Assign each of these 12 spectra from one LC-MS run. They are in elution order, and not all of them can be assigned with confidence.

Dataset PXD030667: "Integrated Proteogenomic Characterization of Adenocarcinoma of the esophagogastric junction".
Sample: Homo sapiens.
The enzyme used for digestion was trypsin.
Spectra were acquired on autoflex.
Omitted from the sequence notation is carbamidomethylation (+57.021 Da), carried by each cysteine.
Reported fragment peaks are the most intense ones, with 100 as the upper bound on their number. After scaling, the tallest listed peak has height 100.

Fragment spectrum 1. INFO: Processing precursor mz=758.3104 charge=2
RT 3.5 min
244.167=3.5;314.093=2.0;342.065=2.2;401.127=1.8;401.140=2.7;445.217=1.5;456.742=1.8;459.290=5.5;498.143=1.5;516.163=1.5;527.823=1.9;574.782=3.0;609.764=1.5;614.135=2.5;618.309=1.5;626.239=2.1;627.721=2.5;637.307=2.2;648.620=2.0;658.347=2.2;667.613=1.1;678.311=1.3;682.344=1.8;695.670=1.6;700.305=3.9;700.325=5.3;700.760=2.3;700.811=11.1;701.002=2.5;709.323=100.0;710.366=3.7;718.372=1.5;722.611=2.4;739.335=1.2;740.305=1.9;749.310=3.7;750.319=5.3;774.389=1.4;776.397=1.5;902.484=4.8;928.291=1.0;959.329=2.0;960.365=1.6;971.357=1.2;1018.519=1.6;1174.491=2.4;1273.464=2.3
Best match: S[Phospho]DSEDKGEESKPK
Est. probability: 0.80
Runners-up: SDS[Phospho]EDKGEESKPK (confidence 0.20)
Too few site-determining ions to place the modification firmly.
From protein: Chromobox protein homolog 1 (CBX1, P83916)
Residues: 89-101
Assignments (first sequence): y_2 +PK 244.167 | y_4 +SK 459.290 | y_7 +GEE 774.389 | y_8 +K 902.484 | b_5 614.135 | b_8 +KGE 928.291 | b_4-H3PO4 401.127 | b_5-H3PO4 516.163 | b_11-H3PO4 1174.491 | b_11-H2O 2+ 627.721 | a_3 342.065 | p-H3PO4 2+ 709.323 | p-H2O 2+ 749.310

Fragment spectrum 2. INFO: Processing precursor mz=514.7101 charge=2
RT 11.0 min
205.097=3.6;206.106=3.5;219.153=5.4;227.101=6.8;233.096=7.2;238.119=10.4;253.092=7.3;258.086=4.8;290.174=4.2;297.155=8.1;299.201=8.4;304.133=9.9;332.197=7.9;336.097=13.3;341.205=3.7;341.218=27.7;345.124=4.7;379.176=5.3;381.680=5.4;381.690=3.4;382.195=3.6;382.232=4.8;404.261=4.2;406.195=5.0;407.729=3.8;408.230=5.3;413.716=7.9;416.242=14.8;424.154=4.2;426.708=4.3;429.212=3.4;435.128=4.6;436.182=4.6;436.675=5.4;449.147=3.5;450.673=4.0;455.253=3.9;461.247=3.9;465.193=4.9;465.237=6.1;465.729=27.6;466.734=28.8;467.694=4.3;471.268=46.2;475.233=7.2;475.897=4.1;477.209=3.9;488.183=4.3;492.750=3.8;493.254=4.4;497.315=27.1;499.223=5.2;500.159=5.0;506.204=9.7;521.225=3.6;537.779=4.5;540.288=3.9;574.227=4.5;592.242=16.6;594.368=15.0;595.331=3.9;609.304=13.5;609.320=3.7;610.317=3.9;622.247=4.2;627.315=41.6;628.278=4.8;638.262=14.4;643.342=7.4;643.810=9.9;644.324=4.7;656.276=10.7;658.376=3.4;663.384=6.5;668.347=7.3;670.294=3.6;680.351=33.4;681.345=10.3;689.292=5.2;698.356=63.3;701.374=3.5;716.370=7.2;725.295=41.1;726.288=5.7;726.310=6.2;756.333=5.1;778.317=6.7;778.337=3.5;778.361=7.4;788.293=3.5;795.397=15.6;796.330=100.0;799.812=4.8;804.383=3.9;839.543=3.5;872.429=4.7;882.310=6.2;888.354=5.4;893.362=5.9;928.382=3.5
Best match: TMASS[Phospho]PAQR
Est. probability: 0.99
Calculated mass: 1027.4158 Da
From protein: DNA replication licensing factor MCM2 (MCM2, P49736)
Residues: 9-17
Assignments: y_4 471.268 | y_5 +S[Phospho] 638.262 | y_6 +S 725.295 | y_7 +A 796.330 | b_2 +TM 233.096 | b_3 +A 304.133 | y_5-H3PO4 540.288 | y_6-H3PO4 627.315 | y_7-H3PO4 698.356 | y_7-H2O 778.317 | b_7-H3PO4 628.278 | b_8-H3PO4 756.333 | a_2 205.097 | p-H3PO4 2+ 465.729 | p-NH3 2+ 506.204 | int(PAQ) 297.155 | int(S[Phospho]PA) 336.097

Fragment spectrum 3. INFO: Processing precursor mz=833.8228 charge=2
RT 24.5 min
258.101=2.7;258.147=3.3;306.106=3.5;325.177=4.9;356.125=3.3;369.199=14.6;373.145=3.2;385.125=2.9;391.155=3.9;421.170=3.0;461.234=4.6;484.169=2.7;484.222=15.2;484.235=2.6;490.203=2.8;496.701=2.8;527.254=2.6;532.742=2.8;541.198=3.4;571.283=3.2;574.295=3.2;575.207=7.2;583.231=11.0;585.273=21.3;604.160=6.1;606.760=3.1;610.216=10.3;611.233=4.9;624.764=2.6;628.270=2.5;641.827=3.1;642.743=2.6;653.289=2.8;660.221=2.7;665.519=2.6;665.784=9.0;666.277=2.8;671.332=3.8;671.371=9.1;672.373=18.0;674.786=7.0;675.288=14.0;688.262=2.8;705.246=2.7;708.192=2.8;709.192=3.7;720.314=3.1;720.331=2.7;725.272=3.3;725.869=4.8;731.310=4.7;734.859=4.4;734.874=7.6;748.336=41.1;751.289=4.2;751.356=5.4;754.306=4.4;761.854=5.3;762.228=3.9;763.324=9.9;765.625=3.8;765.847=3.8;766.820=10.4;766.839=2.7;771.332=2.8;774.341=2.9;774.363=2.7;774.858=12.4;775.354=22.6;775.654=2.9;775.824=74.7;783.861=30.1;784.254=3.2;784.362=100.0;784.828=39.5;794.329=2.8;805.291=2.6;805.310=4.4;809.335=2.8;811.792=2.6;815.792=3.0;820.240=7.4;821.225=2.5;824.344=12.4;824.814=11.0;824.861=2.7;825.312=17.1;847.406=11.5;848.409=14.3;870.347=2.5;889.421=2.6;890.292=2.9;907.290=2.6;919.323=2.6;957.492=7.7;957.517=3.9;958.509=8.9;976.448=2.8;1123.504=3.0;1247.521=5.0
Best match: GYTS[Phospho]DSEVYTDHGR
Est. probability: 0.70
Runners-up: GYT[Phospho]SDSEVYTDHGR (confidence 0.20); GYTSDS[Phospho]EVYTDHGR (confidence 0.10)
Too few site-determining ions to place the modification firmly.
From protein: Golgi-specific brefeldin A-resistance guanine nucleotide exchange factor 1 (GBF1, Q92538)
Residues: 1316-1329
Assignments (first sequence): y_3 +HGR 369.199 | y_4 +D 484.222 | y_5 +T 585.273 | y_6 +Y 748.336 | y_7 +V 847.406 | y_8 +E 976.448 | y_13 2+ 805.310 | b_5 604.160 | b_7 +SE 820.240 | y_6-NH3 731.310 | y_11-H3PO4 1247.521 | y_12-H3PO4 2+ 674.786 | p-H3PO4 2+ 784.828 | p-H2O 2+ 824.814 | p-NH3 2+ 825.312

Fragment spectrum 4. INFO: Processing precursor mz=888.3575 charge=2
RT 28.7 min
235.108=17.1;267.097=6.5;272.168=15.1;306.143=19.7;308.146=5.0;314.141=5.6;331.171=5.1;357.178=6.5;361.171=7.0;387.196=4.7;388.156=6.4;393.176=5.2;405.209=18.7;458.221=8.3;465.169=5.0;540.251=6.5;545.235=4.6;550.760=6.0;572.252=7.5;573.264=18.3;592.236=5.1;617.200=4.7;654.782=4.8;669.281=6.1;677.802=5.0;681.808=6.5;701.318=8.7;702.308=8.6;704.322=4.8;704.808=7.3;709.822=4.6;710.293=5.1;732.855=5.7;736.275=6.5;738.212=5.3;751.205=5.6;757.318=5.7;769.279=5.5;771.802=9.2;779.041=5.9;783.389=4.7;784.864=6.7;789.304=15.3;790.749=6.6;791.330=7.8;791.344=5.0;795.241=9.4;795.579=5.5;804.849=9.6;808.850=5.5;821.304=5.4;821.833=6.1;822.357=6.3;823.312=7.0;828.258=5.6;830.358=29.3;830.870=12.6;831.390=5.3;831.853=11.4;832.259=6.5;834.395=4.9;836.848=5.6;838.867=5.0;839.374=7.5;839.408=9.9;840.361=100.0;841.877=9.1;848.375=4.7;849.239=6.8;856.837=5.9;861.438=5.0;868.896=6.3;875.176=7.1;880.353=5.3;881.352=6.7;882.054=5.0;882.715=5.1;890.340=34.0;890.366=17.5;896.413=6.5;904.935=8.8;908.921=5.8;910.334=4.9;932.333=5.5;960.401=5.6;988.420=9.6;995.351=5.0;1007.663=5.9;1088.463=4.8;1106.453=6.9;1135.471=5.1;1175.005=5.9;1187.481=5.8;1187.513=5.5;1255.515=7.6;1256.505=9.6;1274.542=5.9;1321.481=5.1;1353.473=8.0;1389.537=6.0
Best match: SFAVSS[Phospho]EGTEQGEDPR
Est. probability: 0.60
Runners-up: SFAVS[Phospho]SEGTEQGEDPR (confidence 0.40)
Too few site-determining ions to place the modification firmly.
From protein: Synaptopodin-2 (SYNPO2, Q9UMS6)
Residues: 325-340
Assignments (first sequence): y_2 +PR 272.168 | y_3 +D 387.196 | y_5 +GE 573.264 | y_6 +Q 701.318 | y_7 +E 830.358 | y_9 +GT 988.420 | b_2 +SF 235.108 | b_3 +A 306.143 | b_4 +V 405.209 | b_13 1389.537 | y_12-H2O 1353.473 | b_9-H3PO4 848.375 | p-H3PO4 2+ 839.374

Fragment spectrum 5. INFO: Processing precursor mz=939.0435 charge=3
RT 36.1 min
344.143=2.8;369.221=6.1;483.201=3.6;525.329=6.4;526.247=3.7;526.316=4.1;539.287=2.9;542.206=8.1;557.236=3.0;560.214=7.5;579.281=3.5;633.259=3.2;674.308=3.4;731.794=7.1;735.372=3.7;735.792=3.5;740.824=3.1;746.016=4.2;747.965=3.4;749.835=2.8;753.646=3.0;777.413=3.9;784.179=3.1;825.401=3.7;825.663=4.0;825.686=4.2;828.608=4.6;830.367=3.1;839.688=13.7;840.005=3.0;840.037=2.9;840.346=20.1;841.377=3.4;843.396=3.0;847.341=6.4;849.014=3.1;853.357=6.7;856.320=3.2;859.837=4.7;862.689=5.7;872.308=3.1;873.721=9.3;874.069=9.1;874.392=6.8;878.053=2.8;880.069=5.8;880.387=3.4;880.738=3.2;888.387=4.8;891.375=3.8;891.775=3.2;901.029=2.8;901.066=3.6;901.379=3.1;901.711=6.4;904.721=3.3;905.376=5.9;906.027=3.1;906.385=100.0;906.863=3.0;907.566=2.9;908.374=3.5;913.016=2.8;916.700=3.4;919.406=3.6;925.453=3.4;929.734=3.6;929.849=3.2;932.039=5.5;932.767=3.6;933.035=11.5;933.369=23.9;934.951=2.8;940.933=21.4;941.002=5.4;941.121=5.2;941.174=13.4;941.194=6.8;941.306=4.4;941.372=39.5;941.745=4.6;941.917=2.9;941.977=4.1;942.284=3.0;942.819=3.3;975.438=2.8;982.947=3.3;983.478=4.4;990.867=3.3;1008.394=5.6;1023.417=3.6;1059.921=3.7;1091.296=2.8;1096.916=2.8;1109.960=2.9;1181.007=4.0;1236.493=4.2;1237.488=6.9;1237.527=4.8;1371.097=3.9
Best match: DDISEIQSLAS[Phospho]DHS[Phospho]GRS[Phospho]HDRPPR
Est. probability: 0.60
Runners-up: DDISEIQS[Phospho]LAS[Phospho]DHS[Phospho]GRSHDRPPR (confidence 0.05); another sequence or form (confidence 0.35)
Too few site-determining ions to place the modification firmly.
Assignments (first sequence): y_3 +PPR 369.221 | y_4 +R 525.329 | y_6 +HD 777.413 | y_9 2+ +GRS[Phospho] 579.281 | y_13 2+ 872.308 | y_20 2+ 1236.493 | b_3 +DDI 344.143 | b_5 +SE 560.214 | b_8 +IQS 888.387 | b_5-H2O 542.206 | b_9-H2O 983.478 | b_19-H3PO4 2+ 1096.916 | p-H3PO4 3+ 906.385 | p-H2O 3+ 933.035 | p-NH3 3+ 933.369

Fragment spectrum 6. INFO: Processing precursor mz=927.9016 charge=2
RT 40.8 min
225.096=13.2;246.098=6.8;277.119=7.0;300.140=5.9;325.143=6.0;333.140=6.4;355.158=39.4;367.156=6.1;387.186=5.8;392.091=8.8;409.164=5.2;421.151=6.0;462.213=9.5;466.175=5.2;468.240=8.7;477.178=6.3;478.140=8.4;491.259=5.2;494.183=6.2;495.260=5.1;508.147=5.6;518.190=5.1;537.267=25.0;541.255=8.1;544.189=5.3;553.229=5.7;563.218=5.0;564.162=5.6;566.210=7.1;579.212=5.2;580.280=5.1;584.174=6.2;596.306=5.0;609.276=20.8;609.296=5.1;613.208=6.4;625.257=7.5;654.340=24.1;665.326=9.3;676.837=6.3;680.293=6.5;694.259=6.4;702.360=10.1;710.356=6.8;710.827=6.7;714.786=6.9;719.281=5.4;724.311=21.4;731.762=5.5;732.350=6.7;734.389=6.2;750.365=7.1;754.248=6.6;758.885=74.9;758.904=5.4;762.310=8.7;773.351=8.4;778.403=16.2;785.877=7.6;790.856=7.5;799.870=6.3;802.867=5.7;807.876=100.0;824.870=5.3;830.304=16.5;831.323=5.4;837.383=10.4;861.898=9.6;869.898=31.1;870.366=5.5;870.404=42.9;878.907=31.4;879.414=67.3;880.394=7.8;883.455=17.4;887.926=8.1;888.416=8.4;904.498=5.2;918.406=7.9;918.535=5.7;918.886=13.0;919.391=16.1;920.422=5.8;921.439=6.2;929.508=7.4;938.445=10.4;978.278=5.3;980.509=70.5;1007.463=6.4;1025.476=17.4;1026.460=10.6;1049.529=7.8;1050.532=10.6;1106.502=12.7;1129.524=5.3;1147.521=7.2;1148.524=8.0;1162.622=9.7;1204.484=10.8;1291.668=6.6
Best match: HSS[Phospho]NPNLSTLDFGEEK
Est. probability: 0.90
Calculated mass: 1853.7833 Da
From protein: Oxysterol-binding protein-related protein 3 (OSBPL3, Q9H4L5)
Residues: 302-317
Assignments: y_4 462.213 | y_5 +F 609.296 | y_6 +D 724.311 | y_7 +L 837.383 | y_8 +T 938.445 | y_9 +S 1025.476 | y_13 2+ 732.350 | b_2 +HS 225.096 | b_3 +S[Phospho] 392.091 | b_7 830.304 | y_3-H2O 387.186 | y_9-H2O 1007.463 | b_9-H3PO4 920.422 | b_11-H3PO4 1148.524 | p-H3PO4 2+ 878.907 | p-H2O 2+ 918.886 | p-NH3 2+ 919.391

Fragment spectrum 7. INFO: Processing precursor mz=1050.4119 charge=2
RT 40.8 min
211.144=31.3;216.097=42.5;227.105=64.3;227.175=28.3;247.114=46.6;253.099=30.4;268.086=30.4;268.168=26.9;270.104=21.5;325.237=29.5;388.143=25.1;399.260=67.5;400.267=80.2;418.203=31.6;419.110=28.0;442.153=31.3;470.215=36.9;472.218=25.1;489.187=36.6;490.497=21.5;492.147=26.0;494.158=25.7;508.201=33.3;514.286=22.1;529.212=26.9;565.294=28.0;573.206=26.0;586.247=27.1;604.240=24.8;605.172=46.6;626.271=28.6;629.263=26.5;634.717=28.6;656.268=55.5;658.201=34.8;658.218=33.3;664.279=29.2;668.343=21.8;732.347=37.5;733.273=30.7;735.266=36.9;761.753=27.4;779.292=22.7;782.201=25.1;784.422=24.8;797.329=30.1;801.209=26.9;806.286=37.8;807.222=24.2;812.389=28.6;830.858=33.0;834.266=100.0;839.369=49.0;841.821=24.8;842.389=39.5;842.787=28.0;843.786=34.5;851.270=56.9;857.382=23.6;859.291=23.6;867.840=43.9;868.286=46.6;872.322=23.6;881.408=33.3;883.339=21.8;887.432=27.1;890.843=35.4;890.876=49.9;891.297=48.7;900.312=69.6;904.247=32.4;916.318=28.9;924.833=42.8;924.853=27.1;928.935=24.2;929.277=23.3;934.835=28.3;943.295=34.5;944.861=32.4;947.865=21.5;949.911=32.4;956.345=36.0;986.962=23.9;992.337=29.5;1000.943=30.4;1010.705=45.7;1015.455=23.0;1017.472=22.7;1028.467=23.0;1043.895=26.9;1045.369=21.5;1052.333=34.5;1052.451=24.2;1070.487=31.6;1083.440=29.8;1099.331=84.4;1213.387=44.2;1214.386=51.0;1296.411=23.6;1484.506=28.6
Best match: HGS[Phospho]GADSDYENTQSGDPLLG
Est. probability: 0.70
Runners-up: another sequence or form (confidence 0.30)
Assignments: y_4 399.260 | y_5 +D 514.286 | y_9 887.432 | b_4 419.110 | b_6 +AD 605.172 | b_8 +SD 807.222 | b_10 +YE 1099.331 | b_11 +N 1213.387 | b_16 2+ 851.270 | b_18 2+ +PL 956.345 | b_9-H3PO4 872.322 | b_12-H2O 1296.411 | b_16-NH3 2+ 842.787 | b_17-NH3 2+ 891.297 | b_11 M+1 1214.386

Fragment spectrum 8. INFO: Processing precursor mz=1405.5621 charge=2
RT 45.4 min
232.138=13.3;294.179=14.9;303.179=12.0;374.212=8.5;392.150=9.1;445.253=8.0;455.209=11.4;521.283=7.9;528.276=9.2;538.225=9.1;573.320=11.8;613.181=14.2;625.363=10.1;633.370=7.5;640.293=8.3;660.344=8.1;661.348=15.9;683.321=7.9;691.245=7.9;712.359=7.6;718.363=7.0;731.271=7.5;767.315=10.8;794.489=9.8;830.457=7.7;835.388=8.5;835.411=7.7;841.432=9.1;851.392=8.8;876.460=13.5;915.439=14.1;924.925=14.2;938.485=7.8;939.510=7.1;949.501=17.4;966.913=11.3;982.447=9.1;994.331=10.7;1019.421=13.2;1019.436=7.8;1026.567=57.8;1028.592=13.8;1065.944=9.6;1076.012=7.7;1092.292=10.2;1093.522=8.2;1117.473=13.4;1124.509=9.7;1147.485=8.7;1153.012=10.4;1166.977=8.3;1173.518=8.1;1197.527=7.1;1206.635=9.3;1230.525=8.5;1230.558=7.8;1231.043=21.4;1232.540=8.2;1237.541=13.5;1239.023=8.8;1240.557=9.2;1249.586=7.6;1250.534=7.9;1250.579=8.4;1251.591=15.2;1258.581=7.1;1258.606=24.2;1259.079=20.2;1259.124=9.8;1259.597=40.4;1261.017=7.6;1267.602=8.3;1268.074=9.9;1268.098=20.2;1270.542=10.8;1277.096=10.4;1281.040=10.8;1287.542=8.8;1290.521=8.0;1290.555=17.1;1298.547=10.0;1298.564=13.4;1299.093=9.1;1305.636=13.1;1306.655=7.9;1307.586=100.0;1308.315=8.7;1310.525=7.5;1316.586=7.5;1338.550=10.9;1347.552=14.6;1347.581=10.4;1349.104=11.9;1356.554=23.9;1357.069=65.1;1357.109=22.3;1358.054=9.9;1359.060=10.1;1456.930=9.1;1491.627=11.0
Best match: GPPDFS[Phospho]S[Phospho]DEEREPT[Phospho]PVLGSGAAAAGR
Est. probability: 0.40
Runners-up: another sequence or form (confidence 0.60)
Assignments: y_2 +GR 232.138 | y_3 +A 303.179 | y_4 +A 374.212 | y_5 +A 445.253 | y_7 +GA 573.320 | y_8 +S 660.344 | y_10 +LG 830.457 | y_12 +PV 1026.567 | b_9 1092.292 | y_17-NH3 2+ 851.392 | y_18-H2O 2+ 915.439 | b_9-H3PO4 994.331 | p-H3PO4 2+ 1356.554

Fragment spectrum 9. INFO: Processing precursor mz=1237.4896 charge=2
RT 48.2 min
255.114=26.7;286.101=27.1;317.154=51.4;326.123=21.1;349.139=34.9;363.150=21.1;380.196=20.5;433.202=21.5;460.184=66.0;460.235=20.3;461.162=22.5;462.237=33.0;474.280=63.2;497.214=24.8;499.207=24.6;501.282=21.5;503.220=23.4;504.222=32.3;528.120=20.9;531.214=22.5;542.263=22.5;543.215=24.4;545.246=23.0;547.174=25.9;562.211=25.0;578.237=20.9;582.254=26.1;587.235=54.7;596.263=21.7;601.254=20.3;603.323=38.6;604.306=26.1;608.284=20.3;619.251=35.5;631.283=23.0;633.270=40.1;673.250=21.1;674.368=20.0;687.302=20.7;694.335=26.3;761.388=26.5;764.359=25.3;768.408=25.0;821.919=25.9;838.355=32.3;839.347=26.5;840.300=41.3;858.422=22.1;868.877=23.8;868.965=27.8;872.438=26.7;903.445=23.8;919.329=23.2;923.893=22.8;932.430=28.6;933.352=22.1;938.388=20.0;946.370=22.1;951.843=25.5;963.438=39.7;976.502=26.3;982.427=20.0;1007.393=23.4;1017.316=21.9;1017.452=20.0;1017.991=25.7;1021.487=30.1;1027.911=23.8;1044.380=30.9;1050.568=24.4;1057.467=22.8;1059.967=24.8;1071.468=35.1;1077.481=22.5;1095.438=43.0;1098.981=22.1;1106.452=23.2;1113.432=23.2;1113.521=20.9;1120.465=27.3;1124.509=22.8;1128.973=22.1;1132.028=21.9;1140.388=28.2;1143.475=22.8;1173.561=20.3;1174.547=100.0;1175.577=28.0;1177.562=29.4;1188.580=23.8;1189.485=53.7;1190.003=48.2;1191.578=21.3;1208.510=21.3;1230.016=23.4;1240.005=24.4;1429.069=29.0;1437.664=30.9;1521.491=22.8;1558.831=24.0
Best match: ASDAWTGEDS[Phospho]AEPNSDSAEWIR
Est. probability: 0.80
Runners-up: another sequence or form (confidence 0.20)
Assignments: y_3 +WIR 474.280 | y_4 +E 603.323 | y_5 +A 674.368 | y_6 +S 761.388 | y_8 +SD 963.438 | y_9 +N 1077.481 | y_10 +P 1174.547 | b_5 531.214 | b_9 933.352 | y_7-H2O 858.422 | a_5 503.220

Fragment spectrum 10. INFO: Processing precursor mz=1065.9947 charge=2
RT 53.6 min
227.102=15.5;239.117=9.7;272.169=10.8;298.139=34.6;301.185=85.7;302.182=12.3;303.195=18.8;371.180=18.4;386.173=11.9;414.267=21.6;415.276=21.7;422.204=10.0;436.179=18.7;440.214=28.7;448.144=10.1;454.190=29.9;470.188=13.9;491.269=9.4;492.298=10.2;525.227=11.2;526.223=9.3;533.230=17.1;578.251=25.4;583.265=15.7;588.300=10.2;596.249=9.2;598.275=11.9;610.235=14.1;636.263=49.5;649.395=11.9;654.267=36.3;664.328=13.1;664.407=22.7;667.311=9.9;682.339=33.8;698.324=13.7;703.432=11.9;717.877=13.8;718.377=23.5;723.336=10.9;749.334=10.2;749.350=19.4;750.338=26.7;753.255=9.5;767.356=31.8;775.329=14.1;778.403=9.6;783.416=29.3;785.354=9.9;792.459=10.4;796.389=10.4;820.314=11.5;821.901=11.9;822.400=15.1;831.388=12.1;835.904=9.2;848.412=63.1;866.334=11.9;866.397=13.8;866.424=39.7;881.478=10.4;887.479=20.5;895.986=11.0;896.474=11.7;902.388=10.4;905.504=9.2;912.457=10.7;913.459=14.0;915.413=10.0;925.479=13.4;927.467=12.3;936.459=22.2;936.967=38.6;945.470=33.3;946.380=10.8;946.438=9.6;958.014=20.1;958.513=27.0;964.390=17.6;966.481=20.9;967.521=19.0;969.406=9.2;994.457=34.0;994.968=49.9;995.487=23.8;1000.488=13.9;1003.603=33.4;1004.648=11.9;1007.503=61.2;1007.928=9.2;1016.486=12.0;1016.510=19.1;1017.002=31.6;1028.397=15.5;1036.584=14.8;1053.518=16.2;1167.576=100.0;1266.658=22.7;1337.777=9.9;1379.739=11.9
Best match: TT[Phospho]PDQELVPASEPVWERP
Est. probability: 0.70
Runners-up: T[Phospho]TPDQELVPASEPVWERP (confidence 0.20)
Too few site-determining ions to place the modification firmly.
From protein: WASH complex subunit 2C (WASHC2C, Q9Y4E1)
Residues: 5-22
Assignments (first sequence): y_2 +RP 272.169 | y_6 783.416 | y_7 +E 912.457 | y_10 +PAS 1167.576 | y_11 +V 1266.658 | y_12 +L 1379.739 | b_8 964.390 | y_9-NH3 1053.518 | y_17-H3PO4 2+ 966.481 | b_5-H3PO4 525.227 | b_6-H3PO4 654.267 | b_7-H3PO4 767.356 | b_8-H3PO4 866.424 | b_8-H2O 946.380 | p-H3PO4 2+ 1017.002 | int(PDQE) 470.188 | int(PDQELV) 682.339

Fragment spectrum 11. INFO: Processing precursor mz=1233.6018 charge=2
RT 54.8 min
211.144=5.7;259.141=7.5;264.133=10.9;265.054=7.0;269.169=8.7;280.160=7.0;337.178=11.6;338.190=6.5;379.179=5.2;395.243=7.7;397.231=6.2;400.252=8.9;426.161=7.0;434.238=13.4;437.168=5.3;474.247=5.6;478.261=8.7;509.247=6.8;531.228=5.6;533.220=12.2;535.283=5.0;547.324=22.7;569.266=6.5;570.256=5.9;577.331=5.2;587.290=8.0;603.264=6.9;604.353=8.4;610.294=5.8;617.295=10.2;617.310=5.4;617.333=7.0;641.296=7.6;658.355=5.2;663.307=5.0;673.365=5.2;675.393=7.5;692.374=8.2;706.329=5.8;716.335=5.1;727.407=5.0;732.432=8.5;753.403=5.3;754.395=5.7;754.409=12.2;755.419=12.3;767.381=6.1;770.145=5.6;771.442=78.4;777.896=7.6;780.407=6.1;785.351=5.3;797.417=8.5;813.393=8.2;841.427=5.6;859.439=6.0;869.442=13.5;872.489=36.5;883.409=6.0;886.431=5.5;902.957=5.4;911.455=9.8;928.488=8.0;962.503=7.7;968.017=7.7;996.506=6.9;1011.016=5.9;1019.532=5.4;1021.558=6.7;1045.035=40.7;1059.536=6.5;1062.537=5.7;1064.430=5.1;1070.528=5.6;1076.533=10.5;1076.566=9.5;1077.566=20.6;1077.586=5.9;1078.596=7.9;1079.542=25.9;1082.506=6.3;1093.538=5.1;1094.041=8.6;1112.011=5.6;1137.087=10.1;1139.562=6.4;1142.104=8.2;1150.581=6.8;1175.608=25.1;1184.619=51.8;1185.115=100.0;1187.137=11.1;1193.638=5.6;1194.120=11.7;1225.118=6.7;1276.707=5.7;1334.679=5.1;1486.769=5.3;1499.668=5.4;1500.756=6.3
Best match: PIS[Phospho]PGLSYASHTVGFTPPTSLTR
Est. probability: 0.99
Calculated mass: 2465.1992 Da
From protein: Coiled-coil domain-containing protein 6 (CCDC6, Q16204)
Residues: 365-387
Assignments: y_5 577.331 | y_7 +PP 771.442 | y_8 +T 872.489 | y_10 +GF 1076.566 | y_12 +TV 1276.707 | y_14 +SH 1500.756 | y_17 2+ +SYA 911.455 | y_18 2+ +L 968.017 | y_19 2+ +G 996.506 | y_20 2+ +P 1045.035 | b_2 +PI 211.144 | y_2-NH3 259.141 | y_7-NH3 754.409 | y_10-NH3 1059.536 | y_15-NH3 2+ 777.896 | y_16-NH3 2+ 859.439 | y_17-NH3 2+ 902.957 | y_21-H3PO4 2+ 1079.542 | b_3-H3PO4 280.160 | b_5-H3PO4 434.238 | b_6-H3PO4 547.324 | b_8-H3PO4 797.417 | p-H3PO4 2+ 1184.619 | p-H3PO4 2+ M+1 1185.115

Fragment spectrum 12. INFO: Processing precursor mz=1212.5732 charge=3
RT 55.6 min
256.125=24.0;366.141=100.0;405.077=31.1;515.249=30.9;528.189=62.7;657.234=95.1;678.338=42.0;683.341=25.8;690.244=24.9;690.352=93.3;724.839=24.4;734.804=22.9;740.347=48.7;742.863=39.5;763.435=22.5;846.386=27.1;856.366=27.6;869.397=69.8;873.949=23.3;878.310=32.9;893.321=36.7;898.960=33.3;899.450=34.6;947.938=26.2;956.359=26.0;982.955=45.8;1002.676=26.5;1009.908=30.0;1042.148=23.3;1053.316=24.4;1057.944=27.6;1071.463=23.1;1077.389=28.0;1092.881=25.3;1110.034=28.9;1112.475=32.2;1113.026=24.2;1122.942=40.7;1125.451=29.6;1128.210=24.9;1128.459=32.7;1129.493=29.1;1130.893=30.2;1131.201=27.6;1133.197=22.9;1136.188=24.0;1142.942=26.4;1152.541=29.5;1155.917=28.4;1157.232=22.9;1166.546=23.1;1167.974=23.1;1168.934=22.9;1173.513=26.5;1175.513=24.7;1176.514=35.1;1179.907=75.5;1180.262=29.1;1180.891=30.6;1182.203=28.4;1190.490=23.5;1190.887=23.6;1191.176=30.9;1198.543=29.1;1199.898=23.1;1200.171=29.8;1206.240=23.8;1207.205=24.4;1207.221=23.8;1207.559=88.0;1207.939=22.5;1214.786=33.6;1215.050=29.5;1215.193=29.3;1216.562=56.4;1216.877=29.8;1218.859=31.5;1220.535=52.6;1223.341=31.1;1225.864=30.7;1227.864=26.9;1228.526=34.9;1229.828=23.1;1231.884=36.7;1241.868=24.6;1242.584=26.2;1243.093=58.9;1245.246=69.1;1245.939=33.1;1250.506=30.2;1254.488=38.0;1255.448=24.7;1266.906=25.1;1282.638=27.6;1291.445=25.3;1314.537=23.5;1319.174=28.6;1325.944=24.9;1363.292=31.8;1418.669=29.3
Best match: APASSTPQEPWPGPTAPS[Phospho]PTSRPPWAVDPAFAER
Est. probability: 0.40
Runners-up: another sequence or form (confidence 0.60)
Assignments: y_6 690.352 | y_12 2+ 678.338 | y_16 2+ 898.960 | y_23 2+ 1242.584 | b_6 515.249 | b_8 +PQ 740.347 | b_9 +E 869.397 | b_11 +PW 1152.541 | p-H3PO4 3+ 1179.907 | y_23 2+ M+1 1243.093